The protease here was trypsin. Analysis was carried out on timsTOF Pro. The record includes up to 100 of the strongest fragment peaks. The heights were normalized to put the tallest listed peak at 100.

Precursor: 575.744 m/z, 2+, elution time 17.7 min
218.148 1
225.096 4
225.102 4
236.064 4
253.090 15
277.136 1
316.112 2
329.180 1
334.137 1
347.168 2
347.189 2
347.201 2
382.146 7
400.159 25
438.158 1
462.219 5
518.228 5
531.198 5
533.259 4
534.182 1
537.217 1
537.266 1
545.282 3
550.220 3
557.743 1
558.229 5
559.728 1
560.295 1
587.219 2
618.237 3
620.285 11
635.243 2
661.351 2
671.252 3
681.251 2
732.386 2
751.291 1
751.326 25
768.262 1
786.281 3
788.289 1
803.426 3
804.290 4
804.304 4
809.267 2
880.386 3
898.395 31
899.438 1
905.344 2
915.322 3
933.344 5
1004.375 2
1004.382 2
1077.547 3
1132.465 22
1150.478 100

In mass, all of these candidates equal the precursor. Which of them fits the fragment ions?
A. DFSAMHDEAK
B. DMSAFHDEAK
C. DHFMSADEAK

The answer is C. Matched b and y fragment ions: 7 for A, 7 for B and 15 for C.

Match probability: 99%
Labelled peaks: {"218.148": "y2", "225.096": "a2", "253.090": "b2", "316.112": "ADE internal", "329.180": "y3-H2O", "347.189": "y3", "382.146": "b3-H2O", "400.159": "b3", "462.219": "y4", "518.228": "y9²⁺", "531.198": "b4", "533.259": "y5", "618.237": "b5", "620.285": "y6", "671.252": "b6-H2O", "751.326": "y7", "786.281": "b7-H2O", "804.304": "b7", "880.386": "y8-H2O", "898.395": "y8", "905.344": "a8", "915.322": "b8-H2O", "933.344": "b8", "1004.375": "b9", "1150.478": "precursor"}